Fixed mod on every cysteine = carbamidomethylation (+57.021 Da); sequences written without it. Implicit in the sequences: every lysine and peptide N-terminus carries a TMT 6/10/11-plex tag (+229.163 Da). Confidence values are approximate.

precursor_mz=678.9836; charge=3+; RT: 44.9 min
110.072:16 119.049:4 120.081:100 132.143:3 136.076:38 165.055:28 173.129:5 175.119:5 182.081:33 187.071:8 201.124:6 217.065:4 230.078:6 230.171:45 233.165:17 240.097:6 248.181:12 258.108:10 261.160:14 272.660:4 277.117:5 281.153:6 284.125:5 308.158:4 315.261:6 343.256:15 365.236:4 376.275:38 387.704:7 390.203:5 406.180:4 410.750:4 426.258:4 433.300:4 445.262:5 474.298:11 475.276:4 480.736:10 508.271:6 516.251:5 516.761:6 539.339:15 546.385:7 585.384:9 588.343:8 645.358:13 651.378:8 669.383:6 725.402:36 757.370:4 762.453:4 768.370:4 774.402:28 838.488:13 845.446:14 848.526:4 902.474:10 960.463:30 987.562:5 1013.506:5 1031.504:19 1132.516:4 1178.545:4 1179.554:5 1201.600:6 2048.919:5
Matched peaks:
mz,ion
120.081,F immonium
230.171,whole tag
136.076,Y immonium
182.081,y1
960.463,b7
774.402,b5
1031.504,b8
343.256,b1
845.446,b6
645.358,b4
474.298,b2
258.108,int(GEA)
588.343,b3
187.071,int(GE)
240.097,int(GEA-H2O)
315.261,a1
201.124,int(SL)
281.153,y2
230.078,int(DGG)
1013.506,b8-H2O
173.129,int(SL-CO)
1179.554,b9 isotope
757.370,b5-NH3
1178.545,b9
Best match: IMNGEADAM[Oxidation]SLDGGFVY
Est. probability: 0.99
Competing matches: none close
Modifications: oxidation on M9
Molecular formula: C85[13C]4H136N19[15N]O30S2
Monoisotopic mass: 2033.9277 Da
Matched intensity: 54%
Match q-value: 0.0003
From protein: Serotransferrin (TF, P02787)
Protein positions: 400-416
Species: Homo sapiens

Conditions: Taxonomy: Homo sapiens. Recorded for this sample: material: vitreous humor. The peptides result from digestion with trypsin. Fragmentation: HCD; instrument: Orbitrap Exploris 480.